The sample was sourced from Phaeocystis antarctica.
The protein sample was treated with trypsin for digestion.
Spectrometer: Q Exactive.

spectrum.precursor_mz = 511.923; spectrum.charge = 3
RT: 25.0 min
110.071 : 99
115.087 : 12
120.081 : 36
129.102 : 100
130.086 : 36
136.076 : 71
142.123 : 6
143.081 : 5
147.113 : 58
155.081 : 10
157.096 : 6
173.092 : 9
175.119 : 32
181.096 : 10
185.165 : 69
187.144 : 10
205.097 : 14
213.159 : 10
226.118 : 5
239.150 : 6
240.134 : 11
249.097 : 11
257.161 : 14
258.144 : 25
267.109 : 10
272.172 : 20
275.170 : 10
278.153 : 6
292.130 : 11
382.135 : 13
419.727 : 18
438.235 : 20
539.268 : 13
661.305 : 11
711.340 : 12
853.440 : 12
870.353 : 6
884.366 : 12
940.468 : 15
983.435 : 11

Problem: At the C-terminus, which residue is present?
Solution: Lysine, i.e. K.

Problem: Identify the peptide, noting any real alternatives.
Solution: IVDEHSTSNIYQK
Match confidence: 0.99
Competing matches: none

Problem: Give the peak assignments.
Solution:
110.071 Imm-H
129.102 y1-H2O
130.086 y1-NH3
136.076 Imm-Y
147.113 y1
185.165 a2
213.159 b2
249.097 int(EH-H2O)
257.161 y2-H2O
258.144 y2-NH3
267.109 int(EH)
275.170 y2
292.130 int(YQ)
382.135 int(DEH)
438.235 y3
539.268 y9++
661.305 y11++
853.440 y7
940.468 y8
983.435 b9

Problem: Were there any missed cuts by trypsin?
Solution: No, none.

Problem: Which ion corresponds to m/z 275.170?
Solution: The identity of the m/z 275.170 peak is y2: the last 2 residues (QK), charge 1+.